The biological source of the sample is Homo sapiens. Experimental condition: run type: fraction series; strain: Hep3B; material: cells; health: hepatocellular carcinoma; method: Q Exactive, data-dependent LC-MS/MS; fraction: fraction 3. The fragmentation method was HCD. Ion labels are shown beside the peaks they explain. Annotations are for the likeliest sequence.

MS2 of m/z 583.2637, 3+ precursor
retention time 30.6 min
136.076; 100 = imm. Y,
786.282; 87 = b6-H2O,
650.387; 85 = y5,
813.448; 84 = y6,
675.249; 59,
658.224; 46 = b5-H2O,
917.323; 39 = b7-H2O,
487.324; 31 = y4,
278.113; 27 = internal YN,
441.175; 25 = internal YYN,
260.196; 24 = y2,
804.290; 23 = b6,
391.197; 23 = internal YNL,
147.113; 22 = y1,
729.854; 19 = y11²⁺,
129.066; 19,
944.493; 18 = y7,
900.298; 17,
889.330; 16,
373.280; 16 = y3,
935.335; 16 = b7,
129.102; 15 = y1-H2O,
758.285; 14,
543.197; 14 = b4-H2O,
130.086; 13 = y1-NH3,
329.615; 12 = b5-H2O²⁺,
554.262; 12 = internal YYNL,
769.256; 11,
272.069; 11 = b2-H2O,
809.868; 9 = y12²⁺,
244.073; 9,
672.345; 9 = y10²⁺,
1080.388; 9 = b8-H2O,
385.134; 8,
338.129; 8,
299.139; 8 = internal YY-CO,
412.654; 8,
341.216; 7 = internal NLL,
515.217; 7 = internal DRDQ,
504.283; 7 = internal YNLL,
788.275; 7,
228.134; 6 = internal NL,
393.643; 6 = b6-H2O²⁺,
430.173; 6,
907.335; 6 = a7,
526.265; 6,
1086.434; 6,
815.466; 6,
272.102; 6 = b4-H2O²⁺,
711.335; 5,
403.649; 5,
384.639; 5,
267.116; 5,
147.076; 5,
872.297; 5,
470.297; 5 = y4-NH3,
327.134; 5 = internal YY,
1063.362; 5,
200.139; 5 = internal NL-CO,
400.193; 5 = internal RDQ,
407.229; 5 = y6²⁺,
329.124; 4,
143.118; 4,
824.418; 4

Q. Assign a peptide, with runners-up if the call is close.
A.
  EC[+57.0215]DRDQMYYNLLK (confident)

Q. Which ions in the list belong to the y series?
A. y1, y2, y3, y4, y5, y6, y7, y10, y11 and y12.

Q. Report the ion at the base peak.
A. That peak, m/z 136.076, is imm. Y: the immonium ion of tyrosine.